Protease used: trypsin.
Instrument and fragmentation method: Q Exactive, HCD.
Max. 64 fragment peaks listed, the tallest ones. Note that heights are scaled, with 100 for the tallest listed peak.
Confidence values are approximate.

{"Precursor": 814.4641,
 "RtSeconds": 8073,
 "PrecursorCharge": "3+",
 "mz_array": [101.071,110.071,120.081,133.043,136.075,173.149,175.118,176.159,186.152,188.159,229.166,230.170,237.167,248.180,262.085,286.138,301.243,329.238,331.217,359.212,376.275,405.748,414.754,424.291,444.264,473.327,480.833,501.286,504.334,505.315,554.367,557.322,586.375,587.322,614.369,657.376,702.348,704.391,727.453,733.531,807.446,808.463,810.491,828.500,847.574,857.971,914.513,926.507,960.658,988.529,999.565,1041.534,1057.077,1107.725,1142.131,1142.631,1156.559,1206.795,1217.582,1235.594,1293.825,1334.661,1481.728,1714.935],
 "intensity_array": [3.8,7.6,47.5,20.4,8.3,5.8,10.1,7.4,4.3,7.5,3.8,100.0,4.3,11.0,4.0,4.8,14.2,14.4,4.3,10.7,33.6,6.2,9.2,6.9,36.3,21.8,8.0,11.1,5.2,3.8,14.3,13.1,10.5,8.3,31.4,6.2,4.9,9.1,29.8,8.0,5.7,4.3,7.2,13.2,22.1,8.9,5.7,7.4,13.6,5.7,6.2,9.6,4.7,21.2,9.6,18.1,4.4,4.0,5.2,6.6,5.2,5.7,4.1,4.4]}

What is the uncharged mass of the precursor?
In daltons, 2440.370, from (m/z − 1.00728) × 3.

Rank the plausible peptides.
(+229.16)-VDGLLTC(+57.02)C(+57.02)SVFINK(+229.16)K(+229.16) - near certain, 99%

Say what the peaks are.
{"376.275": "y1", "733.531": "y2", "847.574": "y3", "424.291": "y3++", "960.658": "y4", "480.833": "y4++", "1107.725": "y5", "554.367": "y5++", "1206.795": "y6", "1293.825": "y7", "807.446": "y9++", "1714.935": "y10", "857.971": "y10++", "914.513": "y11++", "999.565": "y13++", "1057.077": "y14++", "329.238": "b1", "444.264": "b2", "501.286": "b3", "614.369": "b4", "727.453": "b5", "828.500": "b6", "988.529": "b7", "1235.594": "b9", "1334.661": "b10", "1481.728": "b11", "810.491": "b6-H2O", "1217.582": "b9-H2O", "301.243": "a1", "586.375": "a4", "808.463": "prec-H2O+++", "262.085": "internal-TC(+57.02)", "286.138": "internal-DGL", "120.081": "F immonium", "133.043": "C(cam) immonium", "230.170": "tag ion"}

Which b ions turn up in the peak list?
b1, b2, b3, b4, b5, b6, b7, b9, b10 and b11.